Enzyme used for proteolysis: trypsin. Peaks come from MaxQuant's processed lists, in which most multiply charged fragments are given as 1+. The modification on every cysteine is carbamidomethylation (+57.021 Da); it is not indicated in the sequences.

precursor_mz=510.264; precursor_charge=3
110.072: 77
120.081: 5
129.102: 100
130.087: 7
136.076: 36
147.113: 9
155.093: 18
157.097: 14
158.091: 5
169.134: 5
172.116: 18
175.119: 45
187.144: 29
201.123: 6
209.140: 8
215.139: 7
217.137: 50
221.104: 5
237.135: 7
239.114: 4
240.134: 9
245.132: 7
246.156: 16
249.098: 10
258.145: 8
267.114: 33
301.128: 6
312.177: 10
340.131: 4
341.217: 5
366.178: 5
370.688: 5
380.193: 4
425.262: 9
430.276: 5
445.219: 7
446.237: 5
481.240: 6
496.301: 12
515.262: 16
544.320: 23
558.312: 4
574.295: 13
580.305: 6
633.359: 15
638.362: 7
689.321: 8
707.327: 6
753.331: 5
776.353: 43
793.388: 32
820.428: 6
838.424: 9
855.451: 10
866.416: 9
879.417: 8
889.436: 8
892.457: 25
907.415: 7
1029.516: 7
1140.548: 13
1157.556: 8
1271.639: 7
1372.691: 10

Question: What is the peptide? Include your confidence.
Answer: GVTIEHVCHAIHR
Confidence: high

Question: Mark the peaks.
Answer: imm. H 110.072 | a2 129.102 | b2 157.097 | y1-NH3 158.091 | y1 175.119 | int(TI-CO) 187.144 | int(VT) 201.123 | int(HV-CO) 209.140 | int(TI) 215.139 | int(HV) 237.135 | b3-H2O 240.134 | b3 258.145 | y2 312.177 | int(EHV) 366.178 | int(IEH) 380.193 | y3 425.262 | int(TIEH) 481.240 | y4 496.301 | y8++ 515.262 | y5 633.359 | y6 793.388 | y7 892.457 | y8 1029.516 | y9-H2O 1140.548 | y10 1271.639 | y11 1372.691

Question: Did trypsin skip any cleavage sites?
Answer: Missed cleavages: none.